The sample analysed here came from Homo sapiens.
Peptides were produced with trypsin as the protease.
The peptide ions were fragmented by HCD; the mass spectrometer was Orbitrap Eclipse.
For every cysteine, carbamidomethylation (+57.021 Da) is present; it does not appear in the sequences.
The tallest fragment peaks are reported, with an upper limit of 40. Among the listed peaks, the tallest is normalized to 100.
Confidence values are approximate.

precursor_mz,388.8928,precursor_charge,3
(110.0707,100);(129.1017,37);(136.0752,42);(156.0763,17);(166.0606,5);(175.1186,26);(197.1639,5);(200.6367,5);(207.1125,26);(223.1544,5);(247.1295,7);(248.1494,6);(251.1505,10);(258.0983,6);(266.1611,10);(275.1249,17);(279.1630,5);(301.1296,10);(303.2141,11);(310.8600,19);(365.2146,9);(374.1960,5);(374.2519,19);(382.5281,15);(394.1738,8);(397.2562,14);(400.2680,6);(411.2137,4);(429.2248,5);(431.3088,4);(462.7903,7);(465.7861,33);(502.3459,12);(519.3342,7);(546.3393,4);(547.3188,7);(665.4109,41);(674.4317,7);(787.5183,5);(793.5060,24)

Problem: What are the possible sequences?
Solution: AYHKYKAKR (secure, 99%)

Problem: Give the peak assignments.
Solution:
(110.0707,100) [immonium H];(129.1017,37) [?];(136.0752,42) [immonium Y];(156.0763,17) [?];(166.0606,5) [?];(175.1186,26) [y1];(197.1639,5) [?];(200.6367,5) [?];(207.1125,26) [a2];(223.1544,5) [?];(247.1295,7) [?];(248.1494,6) [?];(251.1505,10) [?];(258.0983,6) [?];(266.1611,10) [HK internal];(275.1249,17) [?];(279.1630,5) [?];(301.1296,10) [YH internal];(303.2141,11) [y2];(310.8600,19) [y7^3];(365.2146,9) [y8^3];(374.1960,5) [?];(374.2519,19) [y3];(382.5281,15) [?];(394.1738,8) [?];(397.2562,14) [y6^2];(400.2680,6) [?];(411.2137,4) [?];(429.2248,5) [YHK internal];(431.3088,4) [?];(462.7903,7) [?];(465.7861,33) [y7^2];(502.3459,12) [y4];(519.3342,7) [?];(546.3393,4) [?];(547.3188,7) [y8^2];(665.4109,41) [y5];(674.4317,7) [?];(787.5183,5) [?];(793.5060,24) [y6]